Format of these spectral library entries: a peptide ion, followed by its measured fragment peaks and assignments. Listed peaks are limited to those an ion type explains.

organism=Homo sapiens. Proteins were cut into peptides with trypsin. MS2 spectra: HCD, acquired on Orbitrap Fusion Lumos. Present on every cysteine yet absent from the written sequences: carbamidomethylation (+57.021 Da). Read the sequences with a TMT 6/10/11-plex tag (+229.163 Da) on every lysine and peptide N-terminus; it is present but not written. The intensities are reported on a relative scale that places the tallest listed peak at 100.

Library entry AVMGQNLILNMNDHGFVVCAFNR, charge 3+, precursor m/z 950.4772
(110.071,28) = imm(H)
(120.081,16) = imm(F)
(175.119,16) = y1
(228.136,10) = internal NL
(230.170,51) = cleaved tag
(301.207,19) = b1
(341.217,13) = internal NLI
(400.276,28) = b2
(531.318,35) = b3
(588.335,17) = b4
(667.295,22) = y5
(716.397,40) = b5
(766.366,24) = y6
(830.440,100) = b6
(865.437,28) = y7
(943.524,78) = b7
(1056.604,39) = b8
(1069.526,70) = y9
(1206.577,35) = y10
Probability correct: 99%

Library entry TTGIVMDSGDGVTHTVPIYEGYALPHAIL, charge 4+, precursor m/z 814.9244
(110.071,23) = imm(H)
(136.076,100) = imm(Y)
(183.149,23) = internal PI-CO
(207.124,12) = internal PH-CO
(211.144,13) = internal PI
(235.119,75) = internal PH
(265.119,13) = internal YE-CO
(293.114,17) = internal YE
(306.157,28) = internal PHA
(350.135,14) = internal YEG
(419.241,42) = internal ALPH
(453.284,12) = y4
(489.288,23) = b3
(550.335,67) = y5
(574.375,15) = a4
(602.371,82) = b4
(663.419,15) = y6
(701.439,74) = b5
(791.889,14) = b14-H2O^2
(800.895,22) = b14^2
(832.478,13) = b6
(842.413,71) = b15-H2O^2
(851.419,58) = b15^2
(891.947,74) = b16-H2O^2
(900.953,54) = b16^2
(947.505,29) = b7
(949.482,16) = b17^2
(954.538,16) = y9
(1006.019,33) = b18^2
(1180.582,13) = b21^2
(1206.583,15) = b10
(1362.673,15) = b12
(1463.715,12) = b13
Probability correct: 99%